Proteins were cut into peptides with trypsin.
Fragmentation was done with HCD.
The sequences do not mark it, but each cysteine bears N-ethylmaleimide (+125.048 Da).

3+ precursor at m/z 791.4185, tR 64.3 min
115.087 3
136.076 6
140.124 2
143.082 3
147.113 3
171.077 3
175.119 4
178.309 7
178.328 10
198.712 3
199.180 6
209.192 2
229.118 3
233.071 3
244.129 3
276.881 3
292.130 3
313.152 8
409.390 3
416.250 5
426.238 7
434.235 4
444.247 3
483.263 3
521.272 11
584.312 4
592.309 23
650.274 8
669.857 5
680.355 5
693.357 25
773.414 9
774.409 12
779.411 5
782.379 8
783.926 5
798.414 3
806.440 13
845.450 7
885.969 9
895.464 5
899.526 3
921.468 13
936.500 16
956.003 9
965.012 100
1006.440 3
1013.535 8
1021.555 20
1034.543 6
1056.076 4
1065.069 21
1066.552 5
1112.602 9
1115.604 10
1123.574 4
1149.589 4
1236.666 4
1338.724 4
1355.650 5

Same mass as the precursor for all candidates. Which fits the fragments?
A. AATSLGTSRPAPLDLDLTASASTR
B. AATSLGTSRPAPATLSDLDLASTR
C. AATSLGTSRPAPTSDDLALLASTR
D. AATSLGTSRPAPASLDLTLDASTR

AATSLGTSRPAPLDLDLTASASTR, listed as A.

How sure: secure
Fragment assignments: 115.087 -> a2, 143.082 -> b2, 175.119 -> y1, 229.118 -> internal LD, 244.129 -> b3, 313.152 -> b4-18, 416.250 -> a5, 426.238 -> b5-18, 434.235 -> y4, 444.247 -> b5, 483.263 -> b6-18, 521.272 -> y5, 584.312 -> b7-18, 592.309 -> y6, 669.857 -> b14^2+, 680.355 -> y13^2+, 693.357 -> y7, 806.440 -> y8, 845.450 -> b9, 885.969 -> y17^2+, 921.468 -> y9, 936.500 -> y18^2+, 956.003 -> y19-18^2+, 965.012 -> y19^2+, 1013.535 -> b11, 1021.555 -> y20^2+, 1034.543 -> y10, 1056.076 -> y21-18^2+, 1065.069 -> y21^2+, 1115.604 -> y22^2+, 1149.589 -> y11, 1338.724 -> b14